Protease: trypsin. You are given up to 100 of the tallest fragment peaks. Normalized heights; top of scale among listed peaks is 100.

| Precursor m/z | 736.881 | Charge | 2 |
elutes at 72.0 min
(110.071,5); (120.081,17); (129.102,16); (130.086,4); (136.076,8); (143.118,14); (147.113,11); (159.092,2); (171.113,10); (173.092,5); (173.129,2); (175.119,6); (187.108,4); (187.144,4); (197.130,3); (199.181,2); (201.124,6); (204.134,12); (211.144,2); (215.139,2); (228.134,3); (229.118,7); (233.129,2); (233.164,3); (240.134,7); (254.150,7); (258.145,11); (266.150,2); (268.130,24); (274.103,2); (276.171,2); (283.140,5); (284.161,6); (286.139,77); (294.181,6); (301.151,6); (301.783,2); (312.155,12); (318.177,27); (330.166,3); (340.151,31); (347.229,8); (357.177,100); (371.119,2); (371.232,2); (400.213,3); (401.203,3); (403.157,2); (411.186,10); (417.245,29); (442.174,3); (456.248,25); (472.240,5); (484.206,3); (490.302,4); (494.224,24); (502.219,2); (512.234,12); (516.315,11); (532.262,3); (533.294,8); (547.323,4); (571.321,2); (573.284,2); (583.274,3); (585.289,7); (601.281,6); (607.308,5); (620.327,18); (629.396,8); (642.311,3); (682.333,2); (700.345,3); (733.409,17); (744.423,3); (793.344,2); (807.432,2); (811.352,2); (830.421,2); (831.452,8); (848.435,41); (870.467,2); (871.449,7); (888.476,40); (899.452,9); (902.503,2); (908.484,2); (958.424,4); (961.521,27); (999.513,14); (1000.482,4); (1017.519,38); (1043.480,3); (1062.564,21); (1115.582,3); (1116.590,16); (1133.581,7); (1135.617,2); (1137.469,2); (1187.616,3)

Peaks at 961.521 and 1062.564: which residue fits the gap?
The residue mass of threonine (T) is 101.048, which matches the gap of 101.043.

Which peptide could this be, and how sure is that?
#1 (pyro)-QEVATLDLSGESIK - high

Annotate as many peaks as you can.
y1-H2O (129.102), y1-NH3 (130.086), y1 (147.113), internal LSG-H2O (240.134), internal LSG (258.145), internal SGE (274.103), a3 (312.155), internal TLD (330.166), b3 (340.151), y3 (347.229), internal EVAT (401.203), b4 (411.186), b5-H2O (494.224), b5 (512.234), y5 (533.294), b6-H2O (607.308), y6 (620.327), y7 (733.409), y8-H2O (830.421), y8 (848.435), y9 (961.521), y10 (1062.564), y11-H2O (1115.582), y11-NH3 (1116.590)
Further peaks fit a co-eluting peptide: QLHEESSFVSNPAPSVVVQTM(ox)LGPVFK [z=4] - y2 (294.181), y4 (490.302), y5 (547.323), b7 (811.352), b8 (958.424), y10 (1135.617)